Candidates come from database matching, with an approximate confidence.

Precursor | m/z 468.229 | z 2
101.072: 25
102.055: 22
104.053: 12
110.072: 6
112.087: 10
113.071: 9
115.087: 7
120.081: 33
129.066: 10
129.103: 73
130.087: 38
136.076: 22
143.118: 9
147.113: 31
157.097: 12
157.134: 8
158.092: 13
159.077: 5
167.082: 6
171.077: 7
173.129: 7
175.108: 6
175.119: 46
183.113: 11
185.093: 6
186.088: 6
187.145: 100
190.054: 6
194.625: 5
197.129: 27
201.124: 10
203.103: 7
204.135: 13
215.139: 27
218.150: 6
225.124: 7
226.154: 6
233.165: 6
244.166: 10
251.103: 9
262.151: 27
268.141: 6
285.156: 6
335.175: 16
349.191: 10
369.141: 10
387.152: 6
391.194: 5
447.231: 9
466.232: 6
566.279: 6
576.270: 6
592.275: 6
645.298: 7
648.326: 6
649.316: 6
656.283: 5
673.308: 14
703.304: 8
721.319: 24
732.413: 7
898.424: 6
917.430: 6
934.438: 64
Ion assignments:
mz,ion
147.113,y1 +K
204.135,y2 +G
335.175,y3 +M
592.275,y5 +EQ
721.319,y6 +E
215.139,b2 +TL
129.103,y1-H2O
130.087,y1-NH3
703.304,y6-H2O
197.129,b2-H2O
187.145,a2
369.141,int EEQ-H2O
387.152,int EEQ
101.072,Q immonium
102.055,E immonium
104.053,M immonium
Plausible peptides:
1. TLEEQMGK [very strong]
Modifications: none
Molecular formula: C38H66N10O15S
Calculated monoisotopic mass: 934.4430 Da
Share of listed intensity explained: 46%
Backbone bonds with an ion: 5 of 7
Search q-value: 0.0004
Organism: Homo sapiens
Neutral mass: 934.443 Da
Order taken from the database: T1-L2, E4-Q5

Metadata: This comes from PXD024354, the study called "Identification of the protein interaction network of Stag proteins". Source species: Homo sapiens. The study maps chromatin-bound STAG1 (SA1) interaction partners in HCT116 cells with and without acute auxin-induced RAD21 (cohesin) degradation. SA1 immunoprecipitations from untreated, auxin-treated, control siRNA and SA1 siRNA cells, plus IgG mock pulldowns, were compared by label-free quantification in three biological replicates. Sample details: strain: HCT116 RAD21-mAID-mClover OsTIR1; material: chromatin-bound protein immunoprecipitate. Enzyme used for proteolysis: trypsin. Tandem mass spectra were obtained on Q Exactive. Note that fragments of known charge are reported as if singly charged.